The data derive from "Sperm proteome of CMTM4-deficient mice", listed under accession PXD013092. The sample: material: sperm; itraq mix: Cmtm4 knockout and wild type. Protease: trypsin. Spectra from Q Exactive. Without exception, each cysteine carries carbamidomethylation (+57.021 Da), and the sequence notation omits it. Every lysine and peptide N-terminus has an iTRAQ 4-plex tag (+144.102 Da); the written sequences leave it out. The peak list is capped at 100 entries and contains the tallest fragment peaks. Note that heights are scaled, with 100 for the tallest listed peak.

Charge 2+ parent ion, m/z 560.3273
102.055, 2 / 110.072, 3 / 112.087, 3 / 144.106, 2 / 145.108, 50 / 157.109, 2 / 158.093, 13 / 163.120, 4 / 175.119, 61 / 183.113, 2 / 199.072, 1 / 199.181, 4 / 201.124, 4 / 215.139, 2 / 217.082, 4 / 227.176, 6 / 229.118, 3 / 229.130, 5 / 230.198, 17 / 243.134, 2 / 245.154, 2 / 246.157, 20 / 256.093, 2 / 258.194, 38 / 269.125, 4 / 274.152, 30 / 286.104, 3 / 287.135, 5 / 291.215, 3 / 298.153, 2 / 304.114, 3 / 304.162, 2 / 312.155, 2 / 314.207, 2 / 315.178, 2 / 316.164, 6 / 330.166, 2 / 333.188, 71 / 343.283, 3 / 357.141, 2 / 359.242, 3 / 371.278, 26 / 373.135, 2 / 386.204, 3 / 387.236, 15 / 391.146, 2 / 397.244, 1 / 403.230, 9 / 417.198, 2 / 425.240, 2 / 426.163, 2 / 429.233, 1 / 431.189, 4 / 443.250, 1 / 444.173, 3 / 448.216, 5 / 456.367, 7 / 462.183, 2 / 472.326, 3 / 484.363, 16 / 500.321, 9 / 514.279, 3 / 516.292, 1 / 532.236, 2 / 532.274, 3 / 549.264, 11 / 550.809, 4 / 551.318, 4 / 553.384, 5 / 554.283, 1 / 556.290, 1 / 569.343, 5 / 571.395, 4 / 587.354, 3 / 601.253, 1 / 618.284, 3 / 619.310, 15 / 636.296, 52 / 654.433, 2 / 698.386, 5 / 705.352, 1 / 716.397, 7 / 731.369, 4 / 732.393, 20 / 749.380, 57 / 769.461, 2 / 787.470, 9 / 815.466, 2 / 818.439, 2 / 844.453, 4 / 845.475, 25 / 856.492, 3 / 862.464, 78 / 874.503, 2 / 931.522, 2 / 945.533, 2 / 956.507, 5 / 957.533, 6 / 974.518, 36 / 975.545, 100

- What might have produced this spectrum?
  LLLSTDSAR (0.99)

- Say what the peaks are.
  112.087 [imm. R-NH3] | 145.108 [tag ion] | 157.109 [y1-H2O] | 158.093 [y1-NH3] | 175.119 [y1] | 183.113 [int(LS-H2O)] | 199.072 [int(TD-H2O)] | 199.181 [int(LL-CO)] | 201.124 [int(LS)] | 217.082 [int(TD)] | 227.176 [int(LL)] | 229.130 [y2-NH3] | 230.198 [a1] | 246.157 [y2] | 258.194 [b1] | 286.104 [int(STD-H2O)] | 304.114 [int(STD)] | 314.207 [int(LLS)] | 315.178 [y3-H2O] | 316.164 [y3-NH3] | 333.188 [y3] | 343.283 [a2] | 371.278 [b2] | 391.146 [int(STDS)] | 417.198 [int(LSTD)] | 431.189 [y4-NH3] | 448.216 [y4] | 456.367 [a3] | 484.363 [b3] | 532.236 [y5-NH3] | 549.264 [y5] | 553.384 [b4-H2O] | 571.395 [b4] | 618.284 [y6-H2O] | 636.296 [y6] | 654.433 [b5-H2O] | 731.369 [y7-H2O] | 749.380 [y7] | 769.461 [b6-H2O] | 787.470 [b6] | 844.453 [y8-H2O] | 856.492 [b7-H2O] | 862.464 [y8] | 874.503 [b7] | 945.533 [b8]